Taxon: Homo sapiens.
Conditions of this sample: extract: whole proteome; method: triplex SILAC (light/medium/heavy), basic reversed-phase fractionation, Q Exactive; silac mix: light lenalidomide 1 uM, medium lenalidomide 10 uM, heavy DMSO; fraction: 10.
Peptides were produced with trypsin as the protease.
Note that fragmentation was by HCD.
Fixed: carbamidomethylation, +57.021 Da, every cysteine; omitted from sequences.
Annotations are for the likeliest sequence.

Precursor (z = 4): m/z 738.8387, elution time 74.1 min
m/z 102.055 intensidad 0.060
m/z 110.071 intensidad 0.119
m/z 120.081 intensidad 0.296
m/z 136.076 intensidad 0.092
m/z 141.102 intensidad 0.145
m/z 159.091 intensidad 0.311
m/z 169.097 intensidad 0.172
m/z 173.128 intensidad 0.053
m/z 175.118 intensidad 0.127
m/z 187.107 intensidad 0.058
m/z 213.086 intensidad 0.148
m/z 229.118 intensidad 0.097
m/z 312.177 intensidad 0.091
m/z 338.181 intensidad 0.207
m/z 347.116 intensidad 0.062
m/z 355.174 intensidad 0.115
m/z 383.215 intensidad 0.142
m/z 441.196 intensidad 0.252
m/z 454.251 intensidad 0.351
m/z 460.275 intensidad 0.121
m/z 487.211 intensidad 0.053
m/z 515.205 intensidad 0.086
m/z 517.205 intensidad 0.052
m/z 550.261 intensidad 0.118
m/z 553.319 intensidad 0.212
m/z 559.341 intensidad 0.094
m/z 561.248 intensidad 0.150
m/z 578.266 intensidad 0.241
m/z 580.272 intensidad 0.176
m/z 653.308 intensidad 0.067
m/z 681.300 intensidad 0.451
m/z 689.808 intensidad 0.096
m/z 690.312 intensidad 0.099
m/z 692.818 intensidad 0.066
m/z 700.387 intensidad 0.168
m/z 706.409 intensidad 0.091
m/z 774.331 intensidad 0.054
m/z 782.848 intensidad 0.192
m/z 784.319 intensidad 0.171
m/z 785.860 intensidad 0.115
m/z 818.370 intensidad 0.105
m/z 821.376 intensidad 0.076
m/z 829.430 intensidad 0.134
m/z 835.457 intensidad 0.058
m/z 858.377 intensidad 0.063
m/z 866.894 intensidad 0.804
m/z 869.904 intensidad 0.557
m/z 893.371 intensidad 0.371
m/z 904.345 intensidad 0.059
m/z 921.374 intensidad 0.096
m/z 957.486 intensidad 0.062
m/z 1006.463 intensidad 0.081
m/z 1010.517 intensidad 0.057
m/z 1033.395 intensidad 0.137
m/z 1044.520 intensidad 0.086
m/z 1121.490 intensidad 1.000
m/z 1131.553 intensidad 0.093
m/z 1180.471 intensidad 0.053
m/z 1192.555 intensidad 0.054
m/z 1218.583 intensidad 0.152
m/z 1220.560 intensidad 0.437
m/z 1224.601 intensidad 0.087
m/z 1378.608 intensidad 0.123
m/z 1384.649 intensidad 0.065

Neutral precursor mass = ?
A neutral mass of 2951.326 Da follows from (m/z − 1.00728) × 4.

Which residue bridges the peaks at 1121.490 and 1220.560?
They sit 99.070 apart, and that matches valine (V) (residue mass 99.068).

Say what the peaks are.
ion	m/z
Imm-E	102.055
Imm-H	110.071
Imm-F	120.081
PA-CO internal	141.102
Imm-W	159.091
PA internal	169.097
a2	173.128
y1	175.118
PD internal	213.086
DL internal	229.118
y2	312.177
b3	338.181
WC internal	347.116
PAW internal	355.174
y3	383.215
PDLD internal	441.196
y4	454.251
PAWC internal	515.205
b5	550.261
y5	553.319
b10^2	561.248
y15^3	578.266
a6	653.308
b6	681.300
y12^2	689.808
y12^2 isotope	690.312
y6	700.387
y13-NH3^2	774.331
y13^2	782.848
y14^2	818.370
y7	829.430
y15-NH3^2	858.377
y15^2	866.894
b8	893.371
y8	957.486
b9	1006.463
y9	1044.520
b10	1121.490
y10	1131.553
a11	1192.555
y11	1218.583
b11	1220.560
y12	1378.608

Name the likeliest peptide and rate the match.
{"SIHPDMPDLDVPAWCSSSQEFVAAHR": "99%"}

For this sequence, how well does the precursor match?
Calculation gives m/z 738.8405, hence an error of -2.5 ppm.